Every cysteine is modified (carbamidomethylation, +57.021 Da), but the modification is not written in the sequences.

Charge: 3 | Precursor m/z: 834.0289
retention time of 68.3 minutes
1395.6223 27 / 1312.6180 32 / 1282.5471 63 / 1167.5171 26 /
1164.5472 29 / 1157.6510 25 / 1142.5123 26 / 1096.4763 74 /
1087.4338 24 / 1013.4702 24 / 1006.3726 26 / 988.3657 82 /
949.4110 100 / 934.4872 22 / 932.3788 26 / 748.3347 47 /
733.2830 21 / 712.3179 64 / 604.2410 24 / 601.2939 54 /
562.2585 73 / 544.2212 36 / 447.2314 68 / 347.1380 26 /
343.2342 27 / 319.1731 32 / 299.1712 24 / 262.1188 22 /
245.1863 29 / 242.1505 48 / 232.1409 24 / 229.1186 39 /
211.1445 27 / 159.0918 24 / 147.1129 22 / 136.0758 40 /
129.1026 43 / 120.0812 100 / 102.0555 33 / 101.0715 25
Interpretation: M(ox)AQEQEEGSVLDAFNSWDQSGR (high)
Modifications: oxidation on M1
Calculated mass: 2499.0608 Da
Precursor mass error: +1.6 ppm
Share of listed intensity explained: 64%
Bond coverage: 14 of 21
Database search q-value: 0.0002
From protein: Calmodulin-like protein 12 (LOC116305655, A0A6P8IVY0)
Location: 79-100
Annotation:
ion	m/z
Q immonium	101.0715
E immonium	102.0555
F immonium	120.0812
W immonium	159.0918
int. LD	229.1186
y2	232.1409
int. FN	262.1188
y3	319.1731
b3	347.1380
y4	447.2314
y5	562.2585
b5	604.2410
b6	733.2830
y6	748.3347
y8-NH3	932.3788
y8	949.4110
b9-H2O	988.3657
b9	1006.3726
b10-H2O	1087.4338
y9	1096.4763
y10	1167.5171
y11	1282.5471
y12	1395.6223

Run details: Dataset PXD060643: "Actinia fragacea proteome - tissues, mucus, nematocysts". Species: Actinia fragacea. Digestion of the proteins employed trypsin. Peptides were fragmented with HCD and the spectra were recorded on Q Exactive HF.